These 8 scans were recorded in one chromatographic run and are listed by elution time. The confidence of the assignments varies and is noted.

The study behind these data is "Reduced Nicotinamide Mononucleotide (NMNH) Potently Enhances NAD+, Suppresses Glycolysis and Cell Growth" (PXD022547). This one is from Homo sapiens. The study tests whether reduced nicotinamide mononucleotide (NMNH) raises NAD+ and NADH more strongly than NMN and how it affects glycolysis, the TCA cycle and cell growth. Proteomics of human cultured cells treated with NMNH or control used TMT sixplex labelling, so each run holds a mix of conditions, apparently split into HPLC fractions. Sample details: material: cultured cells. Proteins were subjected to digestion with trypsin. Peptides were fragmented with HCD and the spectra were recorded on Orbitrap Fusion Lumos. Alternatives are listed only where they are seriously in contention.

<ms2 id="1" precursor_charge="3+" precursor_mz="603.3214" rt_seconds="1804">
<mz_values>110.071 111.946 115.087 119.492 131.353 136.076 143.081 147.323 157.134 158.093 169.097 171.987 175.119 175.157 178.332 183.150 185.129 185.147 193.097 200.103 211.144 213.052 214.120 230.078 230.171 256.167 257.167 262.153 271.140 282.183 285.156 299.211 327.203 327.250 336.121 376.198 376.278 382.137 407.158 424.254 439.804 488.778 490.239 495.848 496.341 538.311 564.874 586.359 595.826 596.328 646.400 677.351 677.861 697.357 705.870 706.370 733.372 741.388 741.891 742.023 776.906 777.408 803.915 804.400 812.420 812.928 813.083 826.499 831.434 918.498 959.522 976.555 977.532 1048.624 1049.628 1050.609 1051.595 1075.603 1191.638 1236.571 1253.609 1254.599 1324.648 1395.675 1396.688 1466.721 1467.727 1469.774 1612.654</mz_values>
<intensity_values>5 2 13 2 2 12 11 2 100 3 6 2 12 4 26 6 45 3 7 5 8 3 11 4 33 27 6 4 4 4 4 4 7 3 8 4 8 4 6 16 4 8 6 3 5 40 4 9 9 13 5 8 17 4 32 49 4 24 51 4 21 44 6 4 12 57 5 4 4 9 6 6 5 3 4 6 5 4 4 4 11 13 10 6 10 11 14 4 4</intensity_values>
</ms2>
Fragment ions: 115.087 -> int(AA-CO); 136.076 -> imm Y; 143.081 -> int(AA); 157.134 -> a(2); 158.093 -> y(1)-NH3; 175.119 -> y(1); 185.129 -> b(2); 200.103 -> int(AAG); 214.120 -> int(AAA); 230.171 -> whole tag; 256.167 -> b(3); 262.153 -> y(2); 271.140 -> int(AAAG); 299.211 -> a(4); 327.203 -> b(4); 336.121 -> int(GYD); 376.198 -> y(3); 407.158 -> int(AGYD); 424.254 -> y(5)^2+; 488.778 -> y(6)^2+; 490.239 -> y(4); 538.311 -> y(7)^2+; 586.359 -> int(K[TMT6plex]NN); 595.826 -> y(8)^2+; 596.328 -> y(8)^2+ 13C; 677.351 -> y(9)^2+; 697.357 -> y(10)-NH3^2+; 705.870 -> y(10)^2+; 706.370 -> y(10)^2+ 13C; 741.388 -> y(11)^2+; 776.906 -> y(12)^2+; 803.915 -> y(13)-NH3^2+; 812.420 -> y(13)^2+; 959.522 -> y(6)-NH3; 976.555 -> y(6); 1075.603 -> y(7)
Proposed peptide: ALAAAGYDVEK[TMT6plex]NNSR (99%)
Theoretical neutral mass: 1806.9427 Da

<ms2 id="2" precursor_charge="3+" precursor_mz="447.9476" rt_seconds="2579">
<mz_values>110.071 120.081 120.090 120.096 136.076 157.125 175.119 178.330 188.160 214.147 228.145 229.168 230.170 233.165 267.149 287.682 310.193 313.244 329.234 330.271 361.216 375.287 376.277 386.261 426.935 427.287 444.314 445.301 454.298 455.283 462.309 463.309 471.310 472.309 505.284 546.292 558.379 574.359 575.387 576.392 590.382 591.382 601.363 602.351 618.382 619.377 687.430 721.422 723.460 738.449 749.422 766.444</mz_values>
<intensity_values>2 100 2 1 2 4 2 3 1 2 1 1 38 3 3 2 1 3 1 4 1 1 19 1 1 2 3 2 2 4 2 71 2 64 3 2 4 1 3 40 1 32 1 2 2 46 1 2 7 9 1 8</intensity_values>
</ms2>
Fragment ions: 120.081 -> imm F; 228.145 -> b(2)-NH3^2+; 230.170 -> whole tag; 310.193 -> b(3)^2+; 330.271 -> a(1); 376.277 -> y(1); 444.314 -> a(2); 445.301 -> y(2)-H2O; 454.298 -> b(2)-H2O; 455.283 -> b(2)-NH3; 463.309 -> y(2); 472.309 -> b(2); 558.379 -> y(3)-H2O; 576.392 -> y(3); 591.382 -> a(3); 601.363 -> b(3)-H2O; 602.351 -> b(3)-NH3; 619.377 -> b(3); 723.460 -> y(4); 738.449 -> a(4); 749.422 -> b(4)-NH3; 766.444 -> b(4)
Proposed peptide: K[TMT6plex]NFFLSK[TMT6plex] (70%); [TMT6plex]-KNFFLSK[TMT6plex] (15%)
Localization is not certain.

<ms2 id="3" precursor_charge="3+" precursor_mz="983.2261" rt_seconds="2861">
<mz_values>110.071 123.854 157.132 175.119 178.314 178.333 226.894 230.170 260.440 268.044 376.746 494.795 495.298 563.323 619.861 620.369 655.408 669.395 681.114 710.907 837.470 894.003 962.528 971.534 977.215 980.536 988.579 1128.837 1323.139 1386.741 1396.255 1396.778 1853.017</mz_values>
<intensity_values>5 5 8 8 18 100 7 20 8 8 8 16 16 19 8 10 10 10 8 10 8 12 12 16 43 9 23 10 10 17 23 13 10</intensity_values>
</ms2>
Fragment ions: 110.071 -> imm H; 175.119 -> y(1); 230.170 -> whole tag; 494.795 -> b(5)^2+; 495.298 -> b(5)^2+ 13C; 563.323 -> b(6)^2+; 619.861 -> b(7)^2+; 669.395 -> b(8)^2+; 710.907 -> b(9)-H2O^2+; 894.003 -> b(12)^2+; 962.528 -> b(13)^2+; 988.579 -> b(5)
Proposed peptide: [TMT6plex]-TANK[TMT6plex]DHLVTAYNHLFETK[TMT6plex]R at M+2 (90%)
Theoretical neutral mass: 2944.6492 Da | Taxon: Homo sapiens

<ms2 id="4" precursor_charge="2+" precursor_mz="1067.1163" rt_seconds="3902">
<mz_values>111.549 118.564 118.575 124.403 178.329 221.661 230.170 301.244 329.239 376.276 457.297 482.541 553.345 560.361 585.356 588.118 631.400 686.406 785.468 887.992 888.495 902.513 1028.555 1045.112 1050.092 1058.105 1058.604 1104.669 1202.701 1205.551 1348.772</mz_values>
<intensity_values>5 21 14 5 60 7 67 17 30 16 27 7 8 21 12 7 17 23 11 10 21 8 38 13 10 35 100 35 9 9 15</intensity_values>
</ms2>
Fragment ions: 230.170 -> whole tag; 301.244 -> a(1); 329.239 -> b(1); 376.276 -> y(1); 457.297 -> b(2); 560.361 -> y(3); 585.356 -> b(3); 631.400 -> y(4); 686.406 -> b(4); 785.468 -> b(5); 1028.555 -> b(7); 1058.105 -> prec-NH3^2+; 1058.604 -> prec-NH3^2+ 13C; 1104.669 -> y(8)
Proposed peptide: [TMT6plex]-VQQTVQDLFGRAPSK[TMT6plex] at M+1 (99%)
Theoretical neutral mass: 2131.2155 Da | Taxon: Homo sapiens

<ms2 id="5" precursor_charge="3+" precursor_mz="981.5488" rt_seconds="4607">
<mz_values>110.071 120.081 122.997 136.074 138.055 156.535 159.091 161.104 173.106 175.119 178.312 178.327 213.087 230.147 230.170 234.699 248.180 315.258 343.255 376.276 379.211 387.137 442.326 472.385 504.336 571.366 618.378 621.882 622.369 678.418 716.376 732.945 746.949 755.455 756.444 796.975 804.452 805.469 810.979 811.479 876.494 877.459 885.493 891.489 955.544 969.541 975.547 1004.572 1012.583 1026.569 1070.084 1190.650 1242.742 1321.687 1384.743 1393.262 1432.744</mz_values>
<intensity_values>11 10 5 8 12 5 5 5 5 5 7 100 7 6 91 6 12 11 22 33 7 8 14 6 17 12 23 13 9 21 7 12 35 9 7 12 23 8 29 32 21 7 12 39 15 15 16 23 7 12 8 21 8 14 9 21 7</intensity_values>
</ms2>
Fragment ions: 110.071 -> imm H; 159.091 -> imm W; 230.170 -> whole tag; 315.258 -> a(1); 343.255 -> b(1); 376.276 -> y(1); 379.211 -> int(LHQ); 442.326 -> b(2); 504.336 -> y(2); 571.366 -> b(3); 618.378 -> y(3); 621.882 -> b(7)^2+; 678.418 -> b(8)^2+; 716.376 -> y(9)-H2O^2+; 746.949 -> b(9)^2+; 756.444 -> b(5); 804.452 -> y(4); 810.979 -> b(10)^2+; 811.479 -> b(10)^2+ 13C; 876.494 -> b(11)^2+; 885.493 -> b(6); 891.489 -> y(5); 969.541 -> b(12)^2+; 975.547 -> prec-NH3^3+; 1004.572 -> y(6); 1190.650 -> y(7); 1242.742 -> b(7); 1321.687 -> y(8); 1432.744 -> y(9)-NH3
Proposed peptide: [TMT6plex]-LVEGQEK[TMT6plex]LHQMWLSWNQK[TMT6plex] at M+1 (99%)
Theoretical neutral mass: 2940.6253 Da | Taxon: Homo sapiens

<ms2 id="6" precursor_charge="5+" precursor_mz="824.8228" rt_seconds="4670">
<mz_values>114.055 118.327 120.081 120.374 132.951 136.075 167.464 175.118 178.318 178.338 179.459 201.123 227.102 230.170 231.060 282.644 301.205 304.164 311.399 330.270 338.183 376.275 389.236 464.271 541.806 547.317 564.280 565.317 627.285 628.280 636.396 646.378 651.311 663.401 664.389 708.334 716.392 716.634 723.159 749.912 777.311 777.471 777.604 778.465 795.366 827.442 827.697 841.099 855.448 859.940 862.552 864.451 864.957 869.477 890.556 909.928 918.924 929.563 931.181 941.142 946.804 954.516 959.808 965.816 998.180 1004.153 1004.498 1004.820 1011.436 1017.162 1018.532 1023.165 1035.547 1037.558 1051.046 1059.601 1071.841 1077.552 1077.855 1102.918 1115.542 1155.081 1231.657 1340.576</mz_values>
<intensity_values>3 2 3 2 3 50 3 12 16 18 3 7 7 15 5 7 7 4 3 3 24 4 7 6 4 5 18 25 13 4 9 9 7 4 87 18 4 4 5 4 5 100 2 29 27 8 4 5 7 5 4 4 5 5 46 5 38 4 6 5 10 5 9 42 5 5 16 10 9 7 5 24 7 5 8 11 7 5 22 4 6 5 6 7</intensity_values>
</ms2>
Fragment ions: 136.075 -> imm Y; 175.118 -> y(1); 201.123 -> int(TV); 227.102 -> int(PE); 230.170 -> whole tag; 282.644 -> y(4)^2+; 301.205 -> b(1); 338.183 -> y(2); 464.271 -> b(2); 547.317 -> b(3)-H2O; 564.280 -> y(4); 565.317 -> b(3); 636.396 -> a(4); 646.378 -> b(4)-H2O; 651.311 -> y(5); 664.389 -> b(4); 708.334 -> y(6); 777.471 -> b(5); 795.366 -> y(7); 841.099 -> y(21)^3+; 890.556 -> b(6); 909.928 -> y(17)-H2O^2+; 918.924 -> y(17)^2+; 946.804 -> y(24)^3+; 965.816 -> y(25)^3+; 1004.153 -> y(26)^3+; 1011.436 -> y(9); 1023.165 -> y(27)^3+; 1155.081 -> y(19)^2+; 1340.576 -> y(12)
Proposed peptide: [TMT6plex]-AYTVLLYGN[Deamidated]GPGYVLK[TMT6plex]DGARPDVTESESGSPEYR (90%)
Theoretical neutral mass: 4119.0843 Da

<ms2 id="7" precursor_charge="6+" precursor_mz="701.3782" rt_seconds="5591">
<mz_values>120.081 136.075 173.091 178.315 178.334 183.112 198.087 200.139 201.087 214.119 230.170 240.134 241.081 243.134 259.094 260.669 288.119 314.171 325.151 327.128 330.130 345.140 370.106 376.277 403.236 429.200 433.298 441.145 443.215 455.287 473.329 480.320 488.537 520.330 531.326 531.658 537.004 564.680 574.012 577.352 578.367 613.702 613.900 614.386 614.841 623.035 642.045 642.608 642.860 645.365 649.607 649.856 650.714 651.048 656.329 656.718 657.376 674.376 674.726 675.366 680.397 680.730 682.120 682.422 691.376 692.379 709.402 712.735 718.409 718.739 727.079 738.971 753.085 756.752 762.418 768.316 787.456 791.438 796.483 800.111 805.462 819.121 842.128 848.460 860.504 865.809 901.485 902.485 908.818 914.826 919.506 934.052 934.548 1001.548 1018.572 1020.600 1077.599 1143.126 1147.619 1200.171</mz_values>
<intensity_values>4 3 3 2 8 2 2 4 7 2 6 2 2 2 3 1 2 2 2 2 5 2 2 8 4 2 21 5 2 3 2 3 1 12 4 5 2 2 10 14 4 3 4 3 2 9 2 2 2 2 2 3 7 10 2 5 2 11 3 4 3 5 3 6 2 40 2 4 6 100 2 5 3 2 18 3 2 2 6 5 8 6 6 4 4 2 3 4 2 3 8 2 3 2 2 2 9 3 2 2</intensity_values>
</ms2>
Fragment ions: 120.081 -> imm F; 173.091 -> int(TA); 201.087 -> int(AE); 214.119 -> int(VN); 230.170 -> whole tag; 241.081 -> int(EE-H2O); 243.134 -> int(EL); 259.094 -> int(EE); 260.669 -> y(3)^2+; 288.119 -> int(TAD); 314.171 -> int(AEL); 330.130 -> int(AEE); 345.140 -> int(GSAE); 376.277 -> y(1); 403.236 -> y(6)^2+; 429.200 -> int(AEEV); 433.298 -> y(2); 443.215 -> int(ELAE); 455.287 -> b(9)^3+; 473.329 -> a(3); 480.320 -> b(5)^2+; 520.330 -> y(3); 531.326 -> b(11)^3+; 531.658 -> b(11)^3+ 13C; 574.012 -> b(12)^3+; 577.352 -> y(4); 613.900 -> b(8)^2+; 623.035 -> b(13)^3+; 656.718 -> b(14)^3+; 674.376 -> y(5)-H2O; 680.397 -> b(15)^3+; 680.730 -> b(15)^3+ 13C; 682.422 -> b(9)^2+; 692.379 -> y(5); 718.739 -> b(16)^3+; 738.971 -> b(10)^2+; 762.418 -> b(17)^3+; 787.456 -> y(6)-H2O; 796.483 -> b(11)^2+; 800.111 -> b(18)^3+; 805.462 -> y(6); 819.121 -> b(19)^3+; 902.485 -> y(7)-NH3; 914.826 -> b(22)^3+; 919.506 -> y(7); 934.052 -> b(13)^2+; 934.548 -> b(13)^2+ 13C; 1001.548 -> y(8)-NH3; 1018.572 -> y(8); 1077.599 -> b(16)^2+; 1143.126 -> b(17)^2+; 1147.619 -> y(9)
Proposed peptide: [TMT6plex]-TIGTK[TMT6plex]PVAHIDQFTADMLGSAELAEEVNLN[Deamidated]GSGK[TMT6plex] at M+1 (90%)
Theoretical neutral mass: 4201.2185 Da | Taxon: Homo sapiens

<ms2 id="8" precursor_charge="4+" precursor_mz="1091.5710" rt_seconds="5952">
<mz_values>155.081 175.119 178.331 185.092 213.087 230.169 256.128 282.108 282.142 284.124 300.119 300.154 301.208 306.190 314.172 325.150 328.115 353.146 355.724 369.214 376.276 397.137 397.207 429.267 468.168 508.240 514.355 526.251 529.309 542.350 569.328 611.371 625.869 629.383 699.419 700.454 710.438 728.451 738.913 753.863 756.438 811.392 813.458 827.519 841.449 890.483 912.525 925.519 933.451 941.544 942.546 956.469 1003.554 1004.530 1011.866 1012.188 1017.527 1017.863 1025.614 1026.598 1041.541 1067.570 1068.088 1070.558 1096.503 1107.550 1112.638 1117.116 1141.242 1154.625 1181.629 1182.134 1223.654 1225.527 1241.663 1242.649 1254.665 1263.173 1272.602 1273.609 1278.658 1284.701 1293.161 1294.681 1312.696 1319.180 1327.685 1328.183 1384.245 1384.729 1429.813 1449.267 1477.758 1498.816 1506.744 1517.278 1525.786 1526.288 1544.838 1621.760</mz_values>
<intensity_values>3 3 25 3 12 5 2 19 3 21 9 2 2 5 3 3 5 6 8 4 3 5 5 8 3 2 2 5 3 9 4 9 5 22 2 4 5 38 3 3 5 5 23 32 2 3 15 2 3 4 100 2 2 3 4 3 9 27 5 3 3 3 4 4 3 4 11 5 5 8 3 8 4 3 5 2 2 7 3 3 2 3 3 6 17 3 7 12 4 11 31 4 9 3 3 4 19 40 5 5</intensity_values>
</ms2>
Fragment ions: 155.081 -> int(PG); 175.119 -> y(1); 185.092 -> int(DP-CO); 213.087 -> int(DP); 230.169 -> whole tag; 256.128 -> int(SAP); 282.108 -> int(PDS-H2O); 284.124 -> int(PGE); 300.119 -> int(PDS); 300.154 -> int(GEI); 301.208 -> b(1); 314.172 -> int(VVD); 328.115 -> int(DPD); 397.207 -> int(PGEI); 429.267 -> b(2); 514.355 -> a(3); 526.251 -> int(PGEIE); 529.309 -> y(5); 542.350 -> b(3); 611.371 -> b(4)-H2O; 629.383 -> b(4); 699.419 -> y(7); 700.454 -> a(5); 710.438 -> b(5)-H2O; 728.451 -> b(5); 756.438 -> y(8); 813.458 -> y(9); 827.519 -> b(6); 841.449 -> y(17)^2+; 912.525 -> y(10); 925.519 -> b(7)-NH3; 942.546 -> b(7); 1003.554 -> y(20)^2+; 1017.527 -> y(29)^3+; 1017.863 -> y(29)^3+ 13C; 1025.614 -> y(11); 1067.570 -> y(21)^2+; 1112.638 -> y(12); 1117.116 -> y(22)^2+; 1154.625 -> b(9); 1181.629 -> y(23)^2+; 1182.134 -> y(23)^2+ 13C; 1223.654 -> b(10)-H2O; 1241.663 -> b(10); 1254.665 -> y(24)-NH3^2+; 1263.173 -> y(24)^2+; 1278.658 -> b(35)^3+; 1284.701 -> a(11); 1294.681 -> b(11)-H2O; 1312.696 -> b(11); 1319.180 -> y(25)-NH3^2+; 1327.685 -> y(25)^2+; 1328.183 -> y(25)^2+ 13C; 1384.245 -> y(26)^2+; 1429.813 -> y(15); 1517.278 -> y(29)-NH3^2+; 1525.786 -> y(29)^2+; 1526.288 -> y(29)^2+ 13C; 1544.838 -> y(16)
Proposed peptide: [TMT6plex]-AQLSVVDPDSAPGEIEYEVQRAPHN[Deamidated]GFLSLVGGGLGPVTR at M+1 (90%)
Theoretical neutral mass: 4361.2495 Da | Taxon: Homo sapiens